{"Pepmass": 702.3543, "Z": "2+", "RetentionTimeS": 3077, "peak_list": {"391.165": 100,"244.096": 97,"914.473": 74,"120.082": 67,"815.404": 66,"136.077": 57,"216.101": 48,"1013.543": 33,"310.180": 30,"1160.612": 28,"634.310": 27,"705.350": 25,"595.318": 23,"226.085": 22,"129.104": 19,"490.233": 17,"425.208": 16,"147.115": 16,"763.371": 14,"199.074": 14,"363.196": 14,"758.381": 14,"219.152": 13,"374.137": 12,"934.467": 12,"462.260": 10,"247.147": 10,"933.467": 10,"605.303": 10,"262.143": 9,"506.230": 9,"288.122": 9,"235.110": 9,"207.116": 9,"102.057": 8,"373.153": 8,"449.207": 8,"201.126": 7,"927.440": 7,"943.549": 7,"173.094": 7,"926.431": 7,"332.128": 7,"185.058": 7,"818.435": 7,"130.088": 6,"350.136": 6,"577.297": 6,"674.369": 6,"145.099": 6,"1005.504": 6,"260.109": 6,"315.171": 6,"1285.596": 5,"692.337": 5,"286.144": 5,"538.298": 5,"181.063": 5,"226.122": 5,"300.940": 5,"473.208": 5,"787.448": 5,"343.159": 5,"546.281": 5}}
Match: NEFVVGYGLDYK, near certain, 99%
Mods: none
Calculated monoisotopic mass: 1402.6769 Da
Matched intensity: 72%
Cleavages seen: 10 of 11
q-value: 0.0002
Observed mass: 1402.694 Da
Residues the ladder does not order: N1-E2
What each peak is:
147.12  y1
310.18  y2
425.21  y3
538.30  y4
595.32  y5
758.38  y6
815.40  y7
914.47  y8
1013.54  y9
1160.61  y10
244.10  b2
391.17  b3
490.23  b4
129.10  y1-H2O
130.09  y1-NH3
226.09  b2-H2O
373.15  b3-H2O
374.14  b3-NH3
473.21  b4-NH3
216.10  a2
219.15  internal FV-CO
247.15  internal FV
286.14  internal GLD
449.21  internal YGLD
102.06  immonium E
120.08  immonium F
136.08  immonium Y

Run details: Sample details: material: bacterial cells; medium: meat simulation medium; time: exponential growth phase. Digestion of the proteins employed trypsin. Precursors were fragmented using HCD; instrument: Q Exactive HF-X.